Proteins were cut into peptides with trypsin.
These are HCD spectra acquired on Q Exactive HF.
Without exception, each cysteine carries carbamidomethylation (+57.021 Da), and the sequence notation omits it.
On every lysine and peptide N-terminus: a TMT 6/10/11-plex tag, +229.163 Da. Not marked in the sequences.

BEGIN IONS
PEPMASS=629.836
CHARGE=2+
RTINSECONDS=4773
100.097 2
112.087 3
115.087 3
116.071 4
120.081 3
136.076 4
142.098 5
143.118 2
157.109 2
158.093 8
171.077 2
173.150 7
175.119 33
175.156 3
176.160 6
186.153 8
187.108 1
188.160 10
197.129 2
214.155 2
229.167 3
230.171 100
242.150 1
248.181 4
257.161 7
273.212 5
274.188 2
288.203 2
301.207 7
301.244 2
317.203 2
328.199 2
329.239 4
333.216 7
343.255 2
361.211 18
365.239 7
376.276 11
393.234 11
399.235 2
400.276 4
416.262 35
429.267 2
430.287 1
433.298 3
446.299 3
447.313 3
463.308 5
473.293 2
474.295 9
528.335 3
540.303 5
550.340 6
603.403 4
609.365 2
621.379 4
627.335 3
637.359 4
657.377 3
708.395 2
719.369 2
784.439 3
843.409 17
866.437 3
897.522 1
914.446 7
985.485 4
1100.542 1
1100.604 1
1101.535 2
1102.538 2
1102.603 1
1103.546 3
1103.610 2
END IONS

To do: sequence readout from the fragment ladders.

The precursor ion (m/z 629.836, charge 2+) has a neutral mass of 1257.657 Da.

In the y series, reading runs from the C-terminus and begins at water plus a proton (19.018):
y1 175.119: +156.101 = R
y2 274.188: +99.069 = V
y4 416.262: +142.074 = perhaps A + A
y? 719.369: +303.107 = a gap that this step does not resolve
y? 866.437: +147.068 = F
MH+ exceeds the last y ion by 392.23, corresponding to Y with the terminal +229.16

b fragments, read from the N-terminus, starting with one proton (1.007):
b1 393.234: +392.227 = Y with the terminal +229.16
b2 540.303: +147.069 = F
b3 627.335: +87.032 = S
b5 843.409: +216.074 = a gap that may be D + T, or E + S (this step gives no order)
b6 914.446: +71.037 = A
b7 985.485: +71.039 = A
From the last b ion up to MH+ less water: 255.17 = a gap that may be R + V (this step gives no order)

Result: YFS[216.074 Da]AAVR, incomplete where a mass is shown.

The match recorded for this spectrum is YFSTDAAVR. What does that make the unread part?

Gap 216.074 -> TD (216.075)
Total: 1257.656 Da calculated, 1257.657 Da from the precursor.

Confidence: almost certain
Assigned peaks: {"230.171": "whole tag", "416.262": "y_4", "175.119": "y_1", "843.409": "b_5", "393.234": "b_1", "158.093": "y_1-17", "257.161": "y_2-17", "914.446": "b_6", "365.239": "a_1", "540.303": "b_2", "136.076": "imm Y", "985.485": "b_7", "866.437": "y_8", "627.335": "b_3", "120.081": "imm F", "112.087": "imm R-17", "328.199": "y_3-17", "274.188": "y_2", "157.109": "y_1-18", "399.235": "y_4-17", "719.369": "y_7", "242.150": "int. AAV"}
Likely interfering peptide: MLYASSK (2+, m/z 629.37): y_1 376.276, y_2 463.308, b_2 474.295, y_3 550.340, y_4 621.379, b_3 637.359, b_4 708.395, y_5 784.439, y_6 897.522